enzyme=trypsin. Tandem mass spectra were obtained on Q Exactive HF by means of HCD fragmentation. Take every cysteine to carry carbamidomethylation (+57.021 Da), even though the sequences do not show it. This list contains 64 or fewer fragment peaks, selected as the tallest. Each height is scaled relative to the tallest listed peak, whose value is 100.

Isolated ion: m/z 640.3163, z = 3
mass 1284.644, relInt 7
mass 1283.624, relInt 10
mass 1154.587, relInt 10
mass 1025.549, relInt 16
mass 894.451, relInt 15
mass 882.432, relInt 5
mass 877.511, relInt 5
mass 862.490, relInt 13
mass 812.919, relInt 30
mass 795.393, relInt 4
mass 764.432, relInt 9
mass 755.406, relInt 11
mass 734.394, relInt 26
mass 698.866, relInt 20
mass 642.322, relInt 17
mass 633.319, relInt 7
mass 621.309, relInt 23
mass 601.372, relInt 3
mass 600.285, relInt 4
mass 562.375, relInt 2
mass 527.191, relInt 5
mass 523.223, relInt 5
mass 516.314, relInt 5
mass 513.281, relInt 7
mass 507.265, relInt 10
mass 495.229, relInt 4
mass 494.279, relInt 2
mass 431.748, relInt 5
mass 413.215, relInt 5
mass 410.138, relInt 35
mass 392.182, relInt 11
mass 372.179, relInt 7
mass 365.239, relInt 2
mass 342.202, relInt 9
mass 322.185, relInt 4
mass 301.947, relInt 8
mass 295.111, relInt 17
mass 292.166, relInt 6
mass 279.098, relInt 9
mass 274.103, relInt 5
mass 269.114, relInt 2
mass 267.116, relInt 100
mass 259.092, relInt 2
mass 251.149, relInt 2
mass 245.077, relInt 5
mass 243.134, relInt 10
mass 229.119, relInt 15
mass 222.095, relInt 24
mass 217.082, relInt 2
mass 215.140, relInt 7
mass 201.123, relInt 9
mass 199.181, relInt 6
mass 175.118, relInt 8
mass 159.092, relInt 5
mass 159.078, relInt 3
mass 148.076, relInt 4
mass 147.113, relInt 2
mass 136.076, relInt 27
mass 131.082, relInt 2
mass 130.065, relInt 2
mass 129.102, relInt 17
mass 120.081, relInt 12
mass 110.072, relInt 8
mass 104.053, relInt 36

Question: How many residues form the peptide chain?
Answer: 15 residues.

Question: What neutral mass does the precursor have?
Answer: First m/z − 1.00728, then × 3: 1917.927 Da.

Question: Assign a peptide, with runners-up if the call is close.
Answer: MYDLIEEYKLNGQFR (99%)

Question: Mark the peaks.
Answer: 104.053 imm(M) | 120.081 imm(F) | 136.076 imm(Y) | 175.118 y1 | 201.123 internal-DL-28 | 215.140 internal-IE-28 | 229.119 internal-DL | 243.134 internal-IE | 259.092 internal-EE | 267.116 a2 | 279.098 internal-YD | 292.166 internal-YK | 295.111 b2 | 322.185 y2 | 342.202 internal-DLI | 372.179 internal-IEE | 392.182 internal-YDL | 410.138 b3 | 413.215 internal-LNGQ | 431.748 y7(2+) | 495.229 a4 | 507.265 y4 | 513.281 y8(2+) | 523.223 b4 | 621.309 y5 | 633.319 y10-18(2+) | 642.322 y10(2+) | 698.866 y11(2+) | 734.394 y6 | 755.406 y12(2+) | 812.919 y13(2+) | 862.490 y7 | 894.451 y14(2+) | 1025.549 y8 | 1154.587 y9 | 1283.624 y10

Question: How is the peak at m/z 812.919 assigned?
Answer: m/z 812.919 is y13(2+): the last 13 residues (DLIEEYKLNGQFR), charge 2+.

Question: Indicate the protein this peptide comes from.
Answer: Sucrose synthase 1 (SUS1, P49040), residues 629 to 643 (other genes whose proteins hold it: 4).

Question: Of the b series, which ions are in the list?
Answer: b2, b3 and b4.

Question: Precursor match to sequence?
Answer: The theoretical m/z is 640.3171, which gives an error of -1.3 ppm.